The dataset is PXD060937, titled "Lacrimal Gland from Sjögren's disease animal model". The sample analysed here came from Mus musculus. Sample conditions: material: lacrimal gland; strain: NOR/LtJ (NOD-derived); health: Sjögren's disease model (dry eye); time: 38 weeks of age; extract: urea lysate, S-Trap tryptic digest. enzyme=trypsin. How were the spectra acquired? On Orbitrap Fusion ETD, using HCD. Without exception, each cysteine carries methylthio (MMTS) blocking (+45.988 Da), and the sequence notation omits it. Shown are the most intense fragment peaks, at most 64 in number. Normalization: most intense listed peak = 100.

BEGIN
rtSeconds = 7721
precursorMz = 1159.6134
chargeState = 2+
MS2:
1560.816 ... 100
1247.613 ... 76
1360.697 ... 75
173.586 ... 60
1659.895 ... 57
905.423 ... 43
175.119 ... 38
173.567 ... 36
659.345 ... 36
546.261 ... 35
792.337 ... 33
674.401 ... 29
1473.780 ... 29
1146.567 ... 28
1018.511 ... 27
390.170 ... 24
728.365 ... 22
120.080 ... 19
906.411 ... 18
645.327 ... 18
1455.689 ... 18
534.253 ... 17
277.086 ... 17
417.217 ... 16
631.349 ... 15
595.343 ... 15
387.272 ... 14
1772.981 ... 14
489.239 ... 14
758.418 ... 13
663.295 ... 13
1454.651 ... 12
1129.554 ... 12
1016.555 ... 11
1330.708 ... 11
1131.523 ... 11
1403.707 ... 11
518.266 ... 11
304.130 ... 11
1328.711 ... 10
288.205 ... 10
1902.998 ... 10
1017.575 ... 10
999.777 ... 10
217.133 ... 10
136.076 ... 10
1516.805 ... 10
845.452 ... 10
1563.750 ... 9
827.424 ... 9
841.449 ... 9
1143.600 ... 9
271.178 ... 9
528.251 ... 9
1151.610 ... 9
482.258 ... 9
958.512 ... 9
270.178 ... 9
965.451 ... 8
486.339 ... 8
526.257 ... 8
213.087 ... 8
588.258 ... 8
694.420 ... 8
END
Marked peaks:
y1 175.119
b3 270.178
internal M(+15.99)E 277.086
internal M(+15.99)EL 390.170
b4 417.217
b5-CH4SO 482.258
internal VM(+15.99)EL 489.239
a5 518.266
b5-H2O 528.251
y4 534.253
b5 546.261
b6-CH4SO 595.343
a6 631.349
b6 659.345
y5 663.295
b7 758.418
y6 792.337
b8-H2O 827.424
b8 845.452
y7 905.423
y8 1018.511
y9 1146.567
y10 1247.613
y11 1360.697
y12 1473.780
y13 1560.816
y14 1659.895
y15 1772.981
Best hit: LGVM(+15.99)ELVSLLTQIIEETEER [high]
Formula: C100H172N24O36S
Backbone bonds with an ion: 15 of 19
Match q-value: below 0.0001
Protein match: Epiplakin (Eppk1, Q8R0W0)
Stretches of unproven order: L1-V3, T17-E19